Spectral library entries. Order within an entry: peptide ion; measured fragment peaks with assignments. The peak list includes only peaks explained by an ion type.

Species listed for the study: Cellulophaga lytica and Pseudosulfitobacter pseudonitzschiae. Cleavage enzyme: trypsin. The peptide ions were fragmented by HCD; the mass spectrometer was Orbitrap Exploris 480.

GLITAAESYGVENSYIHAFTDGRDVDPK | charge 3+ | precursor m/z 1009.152
110.07 : 21 "immonium H"
129.10 : 18 "y1-H2O"
143.12 : 17 "a2"
147.11 : 9 "y1"
171.11 : 14 "b2"
226.16 : 10 "y2-H2O"
244.17 : 100 "y2"
284.20 : 17 "b3"
367.23 : 12 "b4-H2O"
373.17 : 6 "int TAAE"
385.25 : 22 "b4"
438.27 : 22 "b5-H2O"
456.28 : 12 "b5"
458.26 : 7 "y4"
509.31 : 8 "b6-H2O"
527.32 : 11 "b6"
786.41 : 19 "y7"
982.46 : 11 "y17²⁺"
982.96 : 16 "y17²⁺ iso1"
1003.50 : 8 "b19-H2O²⁺"
1060.52 : 26 "y19²⁺"
1142.05 : 13 "y20²⁺"
1149.56 : 8 "y10"
1173.60 : 8 "b12-H2O"
1185.56 : 21 "y21²⁺"
1186.06 : 50 "y21²⁺ iso1"
1220.59 : 10 "y11"
1241.57 : 14 "y22-NH3²⁺"
1250.08 : 24 "y22²⁺"
1277.09 : 7 "y23-NH3²⁺"
1285.61 : 18 "y23²⁺"
1286.11 : 51 "y23²⁺ iso1"
1321.14 : 7 "y24²⁺"
1357.65 : 12 "y12"
1371.66 : 9 "y25²⁺"
1391.68 : 8 "b26²⁺"
1392.17 : 24 "b26²⁺ iso1"
Probability correct: 90%

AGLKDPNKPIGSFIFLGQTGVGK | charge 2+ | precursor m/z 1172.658
129.10 : 31 "y1-H2O"
204.13 : 8 "y2"
212.10 : 6 "int PN"
242.19 : 4 "int LK"
243.15 : 3 "int NK"
244.13 : 3 "int KD"
303.20 : 3 "y3"
340.20 : 21 "int PNK"
360.22 : 20 "y4"
370.25 : 11 "b4"
455.23 : 9 "int KDPN"
461.27 : 26 "y5"
467.26 : 13 "b5-H2O"
485.27 : 100 "b5"
550.33 : 3 "int PNKPI"
572.30 : 4 "y6-NH3"
582.33 : 3 "b6"
589.33 : 5 "y6"
646.35 : 39 "y7"
679.34 : 3 "b7-NH3"
696.37 : 10 "b7"
719.91 : 2 "b14²⁺"
759.43 : 13 "y8"
793.44 : 4 "b15²⁺"
807.44 : 5 "b8-NH3"
824.46 : 40 "b8"
849.98 : 5 "b16²⁺"
878.50 : 2 "b17²⁺"
906.51 : 23 "y9"
921.52 : 4 "b9"
922.52 : 4 "b9 iso1"
930.53 : 32 "y18²⁺"
931.03 : 43 "y18²⁺ iso1"
942.52 : 5 "b18²⁺"
988.03 : 8 "y19²⁺"
993.05 : 5 "b19²⁺"
1012.56 : 4 "b20-H2O²⁺"
1019.59 : 8 "y10"
1021.56 : 8 "b20²⁺"
1034.60 : 11 "b10"
1052.08 : 6 "y20²⁺"
1052.59 : 8 "y20²⁺ iso1"
1071.11 : 13 "b21²⁺"
1091.63 : 6 "b11"
1099.60 : 6 "b22²⁺"
1108.62 : 8 "y21²⁺"
1161.63 : 3 "b12-NH3"
1163.66 : 17 "precursor-H2O²⁺"
1164.15 : 41 "precursor-NH3²⁺"
1166.65 : 3 "y11"
1178.66 : 4 "b12"
1253.70 : 4 "y12"
1310.72 : 14 "y13"
1325.73 : 5 "b13"
1438.81 : 11 "b14"
1502.83 : 3 "y15-H2O"
1520.85 : 50 "y15"
1585.86 : 6 "b15"
1648.95 : 4 "y16"
1698.97 : 8 "b16"
1756.00 : 3 "b17"
1860.05 : 20 "y18"
1884.04 : 3 "b18"
1885.05 : 4 "b18 iso1"
1975.08 : 2 "y19"
Probability correct: 99%

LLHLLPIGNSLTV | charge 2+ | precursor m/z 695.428
110.07 : 14 "immonium H"
118.09 : 8 "y1"
172.07 : 3 "int GN"
183.15 : 5 "int LP-CO"
187.14 : 4 "int LT-CO"
199.18 : 3 "a2"
201.12 : 14 "y2-H2O"
202.08 : 3 "int NS"
211.14 : 4 "int LP"
215.14 : 12 "int LT"
219.13 : 74 "y2"
241.09 : 11 "int GNS-H2O"
251.15 : 11 "int LH"
259.10 : 5 "int GNS"
284.16 : 3 "int SLT-H2O"
302.17 : 4 "int SLT"
314.21 : 4 "y3-H2O"
344.23 : 5 "b6²⁺"
346.22 : 5 "b3-H2O"
364.23 : 49 "b3"
382.21 : 6 "int PIGN"
401.24 : 4 "y4-H2O"
449.32 : 6 "a4"
469.24 : 8 "int PIGNS"
477.32 : 58 "b4"
520.82 : 43 "b10-H2O²⁺"
529.82 : 36 "b10²⁺"
573.34 : 3 "y11-H2O²⁺"
577.36 : 3 "b11-H2O²⁺"
582.33 : 7 "int PIGNSL"
590.40 : 100 "b5"
636.89 : 8 "b12²⁺"
686.42 : 4 "precursor-H2O²⁺"
687.45 : 9 "b6"
782.44 : 12 "y8-H2O"
857.57 : 17 "b8"
895.52 : 4 "y9-H2O"
971.60 : 18 "b9"
1040.62 : 40 "b10-H2O"
1058.64 : 46 "b10"
1153.71 : 15 "b11-H2O"
1171.73 : 19 "b11"
1254.77 : 3 "b12-H2O"
Probability correct: 99%